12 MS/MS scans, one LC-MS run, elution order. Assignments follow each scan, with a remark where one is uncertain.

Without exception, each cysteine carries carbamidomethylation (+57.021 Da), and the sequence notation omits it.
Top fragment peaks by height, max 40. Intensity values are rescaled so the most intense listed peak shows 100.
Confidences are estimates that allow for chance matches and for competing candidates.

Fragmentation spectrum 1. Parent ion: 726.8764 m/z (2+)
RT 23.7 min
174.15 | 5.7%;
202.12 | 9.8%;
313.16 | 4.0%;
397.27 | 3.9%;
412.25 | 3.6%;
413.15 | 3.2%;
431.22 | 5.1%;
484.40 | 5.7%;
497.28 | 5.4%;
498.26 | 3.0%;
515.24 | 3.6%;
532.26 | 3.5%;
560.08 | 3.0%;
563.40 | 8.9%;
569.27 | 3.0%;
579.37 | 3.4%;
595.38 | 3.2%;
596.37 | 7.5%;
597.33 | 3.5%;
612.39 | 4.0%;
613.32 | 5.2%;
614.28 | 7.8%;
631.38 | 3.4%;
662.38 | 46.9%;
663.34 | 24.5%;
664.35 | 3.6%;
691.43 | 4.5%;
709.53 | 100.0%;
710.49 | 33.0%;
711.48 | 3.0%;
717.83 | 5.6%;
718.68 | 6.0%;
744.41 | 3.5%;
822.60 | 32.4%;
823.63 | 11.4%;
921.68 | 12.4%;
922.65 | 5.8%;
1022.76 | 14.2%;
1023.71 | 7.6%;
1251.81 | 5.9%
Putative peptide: NSNN[Deamidated]TVIPQSHLK
How sure: 85%
Other candidates: NSN[Deamidated]NTVIPQSHLK 10%
The fragments leave the site open.
Precursor mass error: +1.0 ppm; Bond coverage: 8 of 12
Assigned peaks (first sequence): 174.15 a2 | 202.12 b2 | 397.27 y3 | 431.22 b4 | 484.40 y4 | 515.24 b5-NH3 | 532.26 b5 | 595.38 y5-NH3 | 612.39 y5 | 613.32 b6-H2O | 614.28 b6-NH3 | 631.38 b6 | 691.43 y6-H2O | 709.53 y6 | 710.49 y6 13C | 744.41 b7 | 822.60 y7 | 823.63 y7 13C | 921.68 y8 | 922.65 y8 13C | 1022.76 y9 | 1023.71 y9 13C | 1251.81 y11

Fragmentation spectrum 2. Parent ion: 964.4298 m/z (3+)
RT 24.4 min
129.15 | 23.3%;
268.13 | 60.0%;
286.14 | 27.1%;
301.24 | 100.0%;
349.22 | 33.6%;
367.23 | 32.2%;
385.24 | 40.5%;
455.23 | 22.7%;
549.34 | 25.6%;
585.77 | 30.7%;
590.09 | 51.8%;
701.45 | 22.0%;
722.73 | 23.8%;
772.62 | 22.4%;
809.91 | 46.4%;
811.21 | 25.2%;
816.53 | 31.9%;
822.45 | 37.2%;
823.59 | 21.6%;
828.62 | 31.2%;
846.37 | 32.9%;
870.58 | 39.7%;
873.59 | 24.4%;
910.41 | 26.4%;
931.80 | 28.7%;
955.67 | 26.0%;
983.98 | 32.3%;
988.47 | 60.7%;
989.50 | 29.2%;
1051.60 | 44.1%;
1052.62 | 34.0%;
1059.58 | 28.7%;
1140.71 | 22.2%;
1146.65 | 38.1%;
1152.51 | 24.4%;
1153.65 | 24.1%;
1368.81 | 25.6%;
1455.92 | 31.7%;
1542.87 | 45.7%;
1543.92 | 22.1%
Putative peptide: KPASGSNGPLCASSEETASAGDGDSQQPGK as its M+1 isotope
How sure: 70%
Other candidates: KPASGSN[Deamidated]GPLCASSEETASAGDGDSQQPGK 20%
Either deamidation, or the instrument picked a heavier isotope.
Assigned peaks (first sequence): 129.15 y1-H2O | 301.24 y3 | 455.23 b10++ | 722.73 b15++ | 816.53 y8 | 828.62 b17-H2O++ | 988.47 y10 | 989.50 y10 13C | 1051.60 b11-H2O | 1052.62 b11-H2O 13C | 1059.58 y11 | 1140.71 b12 | 1146.65 y12

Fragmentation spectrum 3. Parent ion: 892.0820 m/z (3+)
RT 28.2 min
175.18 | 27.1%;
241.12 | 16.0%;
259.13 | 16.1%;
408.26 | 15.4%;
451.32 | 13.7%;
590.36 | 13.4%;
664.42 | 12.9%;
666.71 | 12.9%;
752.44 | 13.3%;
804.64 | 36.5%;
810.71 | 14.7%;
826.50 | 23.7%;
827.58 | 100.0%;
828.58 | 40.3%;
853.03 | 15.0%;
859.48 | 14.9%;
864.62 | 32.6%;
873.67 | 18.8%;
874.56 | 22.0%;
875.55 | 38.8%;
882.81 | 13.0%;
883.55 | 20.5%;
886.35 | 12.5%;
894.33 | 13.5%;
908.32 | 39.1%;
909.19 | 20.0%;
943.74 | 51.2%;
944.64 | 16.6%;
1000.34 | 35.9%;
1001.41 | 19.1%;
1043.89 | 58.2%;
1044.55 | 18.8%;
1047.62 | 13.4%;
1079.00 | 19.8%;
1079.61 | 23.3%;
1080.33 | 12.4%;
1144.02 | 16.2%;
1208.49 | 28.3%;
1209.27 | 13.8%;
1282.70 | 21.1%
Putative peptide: EEEEASLASPQRAEAEEGKQAEER as its M+1 isotope
How sure: 85%
Bond coverage: 9 of 23
Assigned peaks: 175.18 y1 | 241.12 b2-H2O | 259.13 b2 | 664.42 b12++ | 859.48 b8 | 864.62 y15++ or b16++ | 908.32 y16++ | 943.74 y17++ | 1000.34 y18++ | 1043.89 y19++ | 1079.00 y20++ | 1144.02 y21++ | 1208.49 y22++

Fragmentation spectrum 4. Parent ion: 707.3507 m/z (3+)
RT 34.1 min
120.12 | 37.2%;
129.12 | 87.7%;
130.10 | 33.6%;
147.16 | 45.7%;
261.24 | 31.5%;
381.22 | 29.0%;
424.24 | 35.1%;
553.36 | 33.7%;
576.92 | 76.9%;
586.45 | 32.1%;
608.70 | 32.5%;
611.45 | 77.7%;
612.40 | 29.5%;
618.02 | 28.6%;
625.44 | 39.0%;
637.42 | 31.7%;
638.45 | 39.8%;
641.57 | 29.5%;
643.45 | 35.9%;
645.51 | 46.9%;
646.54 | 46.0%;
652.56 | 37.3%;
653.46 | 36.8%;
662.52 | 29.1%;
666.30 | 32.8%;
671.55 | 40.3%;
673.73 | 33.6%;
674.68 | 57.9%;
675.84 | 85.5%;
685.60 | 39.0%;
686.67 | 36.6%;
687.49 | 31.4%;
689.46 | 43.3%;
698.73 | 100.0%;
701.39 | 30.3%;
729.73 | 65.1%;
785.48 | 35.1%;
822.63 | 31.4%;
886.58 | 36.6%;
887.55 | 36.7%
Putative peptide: VKKDDVTFDGQTM[Oxidation]TLYNK as its M+1 isotope
How sure: 98%
Bond coverage: 9 of 17
Assigned peaks: 120.12 imm. F | 147.16 y1 | 261.24 y2 | 424.24 y3 | 553.36 b10++ | 586.45 b5 | 638.45 y5 | 685.60 b6 | 701.39 precursor-H2O+++ | 785.48 y6 | 886.58 y7

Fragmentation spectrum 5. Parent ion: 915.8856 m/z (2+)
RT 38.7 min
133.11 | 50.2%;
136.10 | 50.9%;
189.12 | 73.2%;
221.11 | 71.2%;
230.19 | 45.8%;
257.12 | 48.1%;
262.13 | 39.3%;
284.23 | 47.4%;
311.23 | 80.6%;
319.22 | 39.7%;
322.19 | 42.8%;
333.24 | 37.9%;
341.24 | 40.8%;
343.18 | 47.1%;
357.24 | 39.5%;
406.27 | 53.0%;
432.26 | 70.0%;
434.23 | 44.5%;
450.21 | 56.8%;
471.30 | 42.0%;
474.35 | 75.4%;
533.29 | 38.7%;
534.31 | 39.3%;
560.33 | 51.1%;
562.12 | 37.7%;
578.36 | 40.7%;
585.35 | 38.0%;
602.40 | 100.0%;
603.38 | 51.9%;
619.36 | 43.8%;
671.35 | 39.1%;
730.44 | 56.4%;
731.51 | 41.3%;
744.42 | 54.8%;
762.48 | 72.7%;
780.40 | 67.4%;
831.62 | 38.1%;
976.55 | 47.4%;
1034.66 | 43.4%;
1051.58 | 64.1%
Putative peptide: VTTCASCPVNYQQTSN[Deamidated]
How sure: 85%
Precursor mass error: +0.3 ppm; Bond coverage: 7 of 15
Assigned peaks: 136.10 imm. Y | 221.11 y2 | 284.23 b3-H2O | 322.19 y3 | 450.21 y4 | 533.29 b5 | 578.36 y5 | 780.40 b7 | 976.55 b9 | 1051.58 y9

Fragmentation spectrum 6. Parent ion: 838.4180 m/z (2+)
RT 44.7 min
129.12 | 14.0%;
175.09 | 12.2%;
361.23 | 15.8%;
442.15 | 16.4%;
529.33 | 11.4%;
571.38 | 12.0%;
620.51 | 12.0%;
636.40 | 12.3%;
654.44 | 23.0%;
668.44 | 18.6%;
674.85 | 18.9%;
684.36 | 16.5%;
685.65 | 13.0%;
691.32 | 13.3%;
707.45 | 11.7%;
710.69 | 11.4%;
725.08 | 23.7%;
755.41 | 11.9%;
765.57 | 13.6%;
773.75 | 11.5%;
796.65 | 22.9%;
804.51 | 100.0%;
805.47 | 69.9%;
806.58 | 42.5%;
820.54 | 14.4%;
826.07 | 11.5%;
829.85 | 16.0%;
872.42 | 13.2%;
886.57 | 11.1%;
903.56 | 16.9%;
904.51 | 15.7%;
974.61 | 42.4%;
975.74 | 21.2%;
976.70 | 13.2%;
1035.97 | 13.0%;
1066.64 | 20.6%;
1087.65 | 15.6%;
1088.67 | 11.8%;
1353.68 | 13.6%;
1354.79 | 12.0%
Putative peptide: QESDQLAVPSATSVSR as its M+1 isotope
How sure: 95%
Bond coverage: 8 of 15
Assigned peaks: 175.09 y1 | 361.23 y3 | 442.15 b4-H2O | 571.38 b5-NH3 | 620.51 y6 | 684.36 b6-NH3 | 707.45 y7 | 755.41 b7-NH3 | 804.51 y8 | 886.57 y9-NH3 | 903.56 y9 | 974.61 y10 | 975.74 y10 13C | 1087.65 y11 | 1088.67 y11 13C

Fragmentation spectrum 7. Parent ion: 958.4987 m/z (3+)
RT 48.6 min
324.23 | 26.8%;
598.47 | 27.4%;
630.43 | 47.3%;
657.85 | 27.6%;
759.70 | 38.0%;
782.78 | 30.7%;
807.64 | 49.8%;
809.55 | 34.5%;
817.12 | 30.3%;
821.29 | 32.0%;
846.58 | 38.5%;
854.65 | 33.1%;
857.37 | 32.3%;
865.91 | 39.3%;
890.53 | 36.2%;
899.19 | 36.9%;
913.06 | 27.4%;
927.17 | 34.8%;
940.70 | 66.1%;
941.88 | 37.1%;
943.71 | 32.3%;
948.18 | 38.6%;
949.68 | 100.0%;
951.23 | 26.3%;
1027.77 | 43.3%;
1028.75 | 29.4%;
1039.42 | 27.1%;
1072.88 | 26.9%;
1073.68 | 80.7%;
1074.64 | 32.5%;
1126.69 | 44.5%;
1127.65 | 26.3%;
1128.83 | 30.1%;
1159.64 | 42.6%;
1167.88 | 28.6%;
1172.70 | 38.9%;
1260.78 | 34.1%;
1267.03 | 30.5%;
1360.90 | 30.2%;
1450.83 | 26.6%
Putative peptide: SIVRPASTSQVSNGQTSVINSEAVTSPR as its M+1 isotope
How sure: 90%
Bond coverage: 8 of 27
Assigned peaks: 598.47 b12-H2O++ | 630.43 y6 | 807.64 b16++ | 846.58 y8 | 1027.77 b10 | 1028.75 b10 13C | 1072.88 y21-H2O++ | 1073.68 y10 | 1074.64 y10 13C | 1126.69 b11 | 1127.65 b11 13C | 1172.70 y11 | 1360.90 y13

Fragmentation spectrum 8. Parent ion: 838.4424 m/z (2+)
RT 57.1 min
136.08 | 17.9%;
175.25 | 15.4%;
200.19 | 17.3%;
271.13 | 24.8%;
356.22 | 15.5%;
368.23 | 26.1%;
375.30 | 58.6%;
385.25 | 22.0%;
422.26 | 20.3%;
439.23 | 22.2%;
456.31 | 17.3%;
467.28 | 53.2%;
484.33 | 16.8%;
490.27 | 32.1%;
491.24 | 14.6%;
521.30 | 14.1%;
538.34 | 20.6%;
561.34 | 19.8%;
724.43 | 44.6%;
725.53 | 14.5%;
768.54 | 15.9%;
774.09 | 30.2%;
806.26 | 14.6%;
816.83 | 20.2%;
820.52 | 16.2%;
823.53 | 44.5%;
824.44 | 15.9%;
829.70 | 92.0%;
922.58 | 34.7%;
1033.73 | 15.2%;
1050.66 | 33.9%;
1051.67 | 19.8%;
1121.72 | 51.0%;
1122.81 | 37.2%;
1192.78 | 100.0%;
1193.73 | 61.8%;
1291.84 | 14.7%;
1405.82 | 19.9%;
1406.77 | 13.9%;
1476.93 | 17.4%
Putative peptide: QAANVAAQVVYAN[Deamidated]SLR
How sure: 99%
Precursor mass error: +0.8 ppm; Bond coverage: 13 of 15
Assigned peaks: 136.08 imm. Y | 175.25 y1 | 200.19 b2 | 271.13 b3 | 368.23 b4-NH3 | 375.30 y3 | 385.25 b4 | 456.31 a5 | 467.28 b5-NH3 | 484.33 b5 | 490.27 y4 | 538.34 b6-NH3 | 561.34 y5 | 724.43 y6 | 725.53 y6 13C | 823.53 y7 | 824.44 y7 13C | 829.70 precursor-H2O++ | 922.58 y8 | 1050.66 y9 | 1051.67 y9 13C | 1121.72 y10 | 1122.81 y10 13C | 1192.78 y11 | 1193.73 y11 13C | 1291.84 y12 | 1405.82 y13 | 1406.77 y13 13C | 1476.93 y14

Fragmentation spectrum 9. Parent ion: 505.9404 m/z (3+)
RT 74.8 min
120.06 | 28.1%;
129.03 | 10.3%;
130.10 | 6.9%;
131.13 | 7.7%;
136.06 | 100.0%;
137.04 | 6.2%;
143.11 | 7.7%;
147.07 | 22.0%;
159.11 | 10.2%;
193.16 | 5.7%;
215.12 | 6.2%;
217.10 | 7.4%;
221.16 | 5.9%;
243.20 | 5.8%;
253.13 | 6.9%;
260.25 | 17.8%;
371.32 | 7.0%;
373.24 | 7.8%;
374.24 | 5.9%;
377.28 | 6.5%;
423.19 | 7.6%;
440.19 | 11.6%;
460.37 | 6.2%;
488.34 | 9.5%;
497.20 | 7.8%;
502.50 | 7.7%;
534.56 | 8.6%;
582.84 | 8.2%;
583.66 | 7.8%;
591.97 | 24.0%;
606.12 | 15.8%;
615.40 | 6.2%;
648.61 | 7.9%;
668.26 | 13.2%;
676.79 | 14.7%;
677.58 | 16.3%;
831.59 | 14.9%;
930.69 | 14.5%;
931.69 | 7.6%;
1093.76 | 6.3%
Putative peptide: YGIN[Deamidated]HVTDLIEIK
How sure: 95%
Precursor mass error: +0.9 ppm; Bond coverage: 9 of 12
Assigned peaks: 147.07 y1 | 193.16 a2 | 221.16 b2 | 243.20 y2-NH3 | 260.25 y2 | 371.32 y3-H2O | 502.50 y4 | 534.56 y9++ | 582.84 y10-H2O++ | 591.97 y10++ | 615.40 y5 | 648.61 y11++ | 831.59 y7 | 930.69 y8 | 931.69 y8 13C

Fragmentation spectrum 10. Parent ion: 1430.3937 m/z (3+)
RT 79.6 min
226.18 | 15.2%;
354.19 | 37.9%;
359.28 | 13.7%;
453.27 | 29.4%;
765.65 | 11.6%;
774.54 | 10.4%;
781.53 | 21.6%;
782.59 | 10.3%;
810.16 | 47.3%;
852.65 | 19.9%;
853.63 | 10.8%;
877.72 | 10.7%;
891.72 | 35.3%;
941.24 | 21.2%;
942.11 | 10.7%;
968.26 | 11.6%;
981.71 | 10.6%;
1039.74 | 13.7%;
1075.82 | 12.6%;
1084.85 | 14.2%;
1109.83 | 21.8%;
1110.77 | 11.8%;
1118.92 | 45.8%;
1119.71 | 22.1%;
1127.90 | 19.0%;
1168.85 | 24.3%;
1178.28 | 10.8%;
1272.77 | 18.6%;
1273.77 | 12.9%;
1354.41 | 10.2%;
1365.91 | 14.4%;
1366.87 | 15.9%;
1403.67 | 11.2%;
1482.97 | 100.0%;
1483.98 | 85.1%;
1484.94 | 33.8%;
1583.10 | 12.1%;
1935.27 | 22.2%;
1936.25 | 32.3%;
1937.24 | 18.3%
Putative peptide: TQ[Deamidated]AGETDYRTHTSVAYVGGTASVPQQVPIYQEAPVILSPR as its M+1 isotope
How sure: 75%
Assigned peaks: 359.28 y3 or b4 | 781.53 y7 | 782.59 y7 13C | 852.65 y8 | 853.63 y8 13C | 891.72 b16++ | 968.26 y17++ | 981.71 y9 | 1075.82 b21-H2O++ | 1084.85 b21++ | 1109.83 y10 | 1110.77 y10 13C | 1127.90 b22++ | 1168.85 b23-H2O++ | 1272.77 y11 | 1273.77 y11 13C | 1354.41 b26++ | 1403.67 b27++ | 1482.97 y13 | 1483.98 y13 13C | 1583.10 y30++ | 1935.27 y17 | 1936.25 y17 13C

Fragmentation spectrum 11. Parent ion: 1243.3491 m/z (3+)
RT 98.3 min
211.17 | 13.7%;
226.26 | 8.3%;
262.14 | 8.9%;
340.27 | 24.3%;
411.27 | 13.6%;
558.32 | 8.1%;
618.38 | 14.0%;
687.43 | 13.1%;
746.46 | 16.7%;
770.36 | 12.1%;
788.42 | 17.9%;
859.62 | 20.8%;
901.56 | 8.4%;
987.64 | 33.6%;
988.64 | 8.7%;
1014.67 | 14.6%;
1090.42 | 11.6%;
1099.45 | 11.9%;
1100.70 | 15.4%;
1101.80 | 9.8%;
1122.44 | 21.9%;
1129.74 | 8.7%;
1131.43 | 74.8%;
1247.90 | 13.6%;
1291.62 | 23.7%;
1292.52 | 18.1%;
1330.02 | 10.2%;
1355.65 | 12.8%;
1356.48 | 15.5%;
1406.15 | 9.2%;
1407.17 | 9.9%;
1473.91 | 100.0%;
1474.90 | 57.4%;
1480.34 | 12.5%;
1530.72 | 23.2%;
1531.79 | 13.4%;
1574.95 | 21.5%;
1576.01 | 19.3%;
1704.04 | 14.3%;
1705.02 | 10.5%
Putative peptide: no reliable match

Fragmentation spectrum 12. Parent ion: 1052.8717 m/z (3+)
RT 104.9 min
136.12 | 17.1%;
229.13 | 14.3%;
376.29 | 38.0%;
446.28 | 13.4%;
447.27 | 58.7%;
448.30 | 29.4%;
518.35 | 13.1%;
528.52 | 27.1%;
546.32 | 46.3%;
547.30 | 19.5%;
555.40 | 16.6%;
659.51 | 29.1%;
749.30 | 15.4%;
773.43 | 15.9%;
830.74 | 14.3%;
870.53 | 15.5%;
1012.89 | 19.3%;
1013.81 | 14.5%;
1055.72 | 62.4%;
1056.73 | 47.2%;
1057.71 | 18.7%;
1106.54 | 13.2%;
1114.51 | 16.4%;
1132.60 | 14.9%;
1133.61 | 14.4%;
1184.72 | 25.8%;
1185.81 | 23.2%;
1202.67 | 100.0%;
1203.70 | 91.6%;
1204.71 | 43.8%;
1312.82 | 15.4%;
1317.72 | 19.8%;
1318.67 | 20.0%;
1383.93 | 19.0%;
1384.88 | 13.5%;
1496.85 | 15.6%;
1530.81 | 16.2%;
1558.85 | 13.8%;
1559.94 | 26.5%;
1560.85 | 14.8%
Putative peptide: GQAGPSTTTDDTPPIGYIAQEPWLQIGTIK as its M+1 isotope
How sure: 90%
Bond coverage: 6 of 29
Assigned peaks: 136.12 imm. Y | 229.13 a3 | 528.52 y9++ | 659.51 y6 | 749.30 b16++ or y13++ | 773.43 a9 | 830.74 b17++ or y14++ | 1012.89 y18++ | 1055.72 y9 | 1056.73 y9 13C | 1114.51 b12-H2O | 1132.60 b12 | 1184.72 y10 | 1185.81 y10 13C | 1312.82 y11 | 1383.93 y12 | 1384.88 y12 13C | 1496.85 y13 or b16

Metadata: Sample from Toxoplasma gondii. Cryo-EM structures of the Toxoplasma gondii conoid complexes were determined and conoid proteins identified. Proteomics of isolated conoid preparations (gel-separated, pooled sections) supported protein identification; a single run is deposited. Proteolysis was carried out with trypsin. Acquisition instrument: Orbitrap Eclipse. Fragment masses are of low resolution, good to about 0.5 m/z.